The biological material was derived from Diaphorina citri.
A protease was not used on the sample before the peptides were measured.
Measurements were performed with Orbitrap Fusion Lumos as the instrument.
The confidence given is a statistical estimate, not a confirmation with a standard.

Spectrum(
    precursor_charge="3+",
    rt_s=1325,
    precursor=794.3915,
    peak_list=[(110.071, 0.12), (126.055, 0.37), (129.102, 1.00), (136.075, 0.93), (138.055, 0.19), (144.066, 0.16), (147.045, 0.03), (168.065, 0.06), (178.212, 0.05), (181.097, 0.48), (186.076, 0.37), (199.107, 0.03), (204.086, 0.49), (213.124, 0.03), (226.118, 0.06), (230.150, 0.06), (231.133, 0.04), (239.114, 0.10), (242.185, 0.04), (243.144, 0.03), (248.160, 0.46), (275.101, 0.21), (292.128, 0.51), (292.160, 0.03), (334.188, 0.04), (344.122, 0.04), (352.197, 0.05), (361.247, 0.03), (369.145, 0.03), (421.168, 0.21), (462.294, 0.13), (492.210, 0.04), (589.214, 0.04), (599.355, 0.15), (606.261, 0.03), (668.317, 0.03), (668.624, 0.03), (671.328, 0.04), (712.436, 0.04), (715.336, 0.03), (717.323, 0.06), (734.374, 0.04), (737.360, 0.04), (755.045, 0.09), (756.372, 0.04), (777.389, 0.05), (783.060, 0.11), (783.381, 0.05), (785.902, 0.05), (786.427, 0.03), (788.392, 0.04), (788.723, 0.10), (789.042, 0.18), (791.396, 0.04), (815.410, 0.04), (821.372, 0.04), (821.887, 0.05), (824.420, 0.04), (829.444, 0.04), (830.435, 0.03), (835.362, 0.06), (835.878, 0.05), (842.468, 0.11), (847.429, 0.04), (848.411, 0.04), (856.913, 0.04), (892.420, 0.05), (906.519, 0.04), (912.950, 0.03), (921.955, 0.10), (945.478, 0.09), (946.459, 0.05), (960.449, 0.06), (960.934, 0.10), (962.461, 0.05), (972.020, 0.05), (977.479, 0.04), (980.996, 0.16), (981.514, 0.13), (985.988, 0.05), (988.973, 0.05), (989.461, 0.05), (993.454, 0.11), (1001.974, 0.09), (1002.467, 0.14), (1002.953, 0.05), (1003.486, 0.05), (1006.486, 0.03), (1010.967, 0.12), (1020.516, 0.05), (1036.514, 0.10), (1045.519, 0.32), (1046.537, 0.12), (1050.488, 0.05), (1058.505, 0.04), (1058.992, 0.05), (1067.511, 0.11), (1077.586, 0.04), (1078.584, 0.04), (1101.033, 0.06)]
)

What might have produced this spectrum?
YQEANKLDGNGNGNGHIHTIKT (prob. 99%)

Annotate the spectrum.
{"imm(H)": 110.071, "imm(Y)": 136.075, "y(2)-H2O": 230.150, "y(2)-NH3": 231.133, "int(HT)": 239.114, "int(KL)": 242.185, "int(NK)": 243.144, "y(2)": 248.160, "b(2)-NH3": 275.101, "b(2)": 292.128, "int(IHT-H2O)": 334.188, "int(DGNG)": 344.122, "int(IHT)": 352.197, "y(3)": 361.247, "b(3)": 421.168, "y(4)": 462.294, "b(4)": 492.210, "b(5)-NH3": 589.214, "y(5)": 599.355, "b(5)": 606.261, "y(6)": 712.436, "b(6)-NH3": 717.323, "precursor-H2O+++": 788.392, "precursor-NH3+++": 788.723, "y(16)-H2O++": 815.410, "y(16)++": 824.420, "b(16)++": 835.362, "b(7)": 847.429, "y(8)": 906.519, "y(18)++": 945.478, "b(18)++": 960.449, "b(8)": 962.461, "y(19)++": 980.996, "b(19)-H2O++": 1001.974, "b(9)-NH3": 1002.467, "b(19)++": 1010.967, "y(20)-H2O++": 1036.514, "y(20)++": 1045.519, "b(20)-H2O++": 1058.505, "b(20)-NH3++": 1058.992, "b(20)++": 1067.511, "y(10)": 1077.586, "y(10) isotope": 1078.584, "y(21)-NH3++": 1101.033}

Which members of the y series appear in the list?
y2, y3, y4, y5, y6, y8, y10, y16, y18, y19 and y20.

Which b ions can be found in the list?
b2, b3, b4, b5, b7, b8, b16, b18, b19 and b20.